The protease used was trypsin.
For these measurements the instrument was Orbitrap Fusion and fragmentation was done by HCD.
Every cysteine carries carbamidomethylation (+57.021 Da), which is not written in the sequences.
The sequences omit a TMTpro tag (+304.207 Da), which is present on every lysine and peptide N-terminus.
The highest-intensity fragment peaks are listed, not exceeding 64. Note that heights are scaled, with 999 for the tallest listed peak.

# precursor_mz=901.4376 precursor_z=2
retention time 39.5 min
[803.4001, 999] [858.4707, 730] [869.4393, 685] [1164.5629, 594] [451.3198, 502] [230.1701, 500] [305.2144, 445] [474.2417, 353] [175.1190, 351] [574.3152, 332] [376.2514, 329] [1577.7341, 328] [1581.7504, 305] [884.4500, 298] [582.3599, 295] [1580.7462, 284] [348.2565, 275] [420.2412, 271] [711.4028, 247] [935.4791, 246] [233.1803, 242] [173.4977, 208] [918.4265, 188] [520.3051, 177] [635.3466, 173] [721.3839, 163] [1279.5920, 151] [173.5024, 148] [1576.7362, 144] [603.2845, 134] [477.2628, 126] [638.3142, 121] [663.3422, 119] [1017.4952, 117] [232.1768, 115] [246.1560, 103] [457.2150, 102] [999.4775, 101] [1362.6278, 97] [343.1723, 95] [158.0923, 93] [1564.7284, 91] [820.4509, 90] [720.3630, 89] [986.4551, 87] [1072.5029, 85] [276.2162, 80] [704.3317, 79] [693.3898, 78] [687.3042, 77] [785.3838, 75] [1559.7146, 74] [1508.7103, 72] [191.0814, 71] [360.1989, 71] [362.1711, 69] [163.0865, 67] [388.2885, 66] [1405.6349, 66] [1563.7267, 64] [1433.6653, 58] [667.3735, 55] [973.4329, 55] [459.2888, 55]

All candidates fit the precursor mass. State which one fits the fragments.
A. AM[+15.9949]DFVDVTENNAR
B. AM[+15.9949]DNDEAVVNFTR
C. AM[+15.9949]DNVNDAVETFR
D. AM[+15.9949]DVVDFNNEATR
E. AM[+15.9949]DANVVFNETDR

A fits best.

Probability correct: 0.99
Peak annotations:
- y7, 803.4001
- p-CH4SO²⁺, 869.4393
- y10, 1164.5629
- whole tag, 305.2144
- y4, 474.2417
- y1, 175.1190
- b3-CH4SO, 574.3152
- b1, 376.2514
- b5, 884.4500
- a1, 348.2565
- b6-CH4SO, 935.4791
- y8, 918.4265
- b4-CH4SO, 721.3839
- y11, 1279.5920
- y5, 603.2845
- b3, 638.3142
- y9, 1017.4952
- y2, 246.1560
- y4-NH3, 457.2150
- b6, 999.4775
- y12-CH4SO, 1362.6278
- y3-NH3, 343.1723
- y1-NH3, 158.0923
- b5-CH4SO, 820.4509
- y6, 704.3317
- y6-NH3, 687.3042
- b4, 785.3838
- y3, 360.1989
- int(DFV), 362.1711
- b2-CH4SO, 459.2888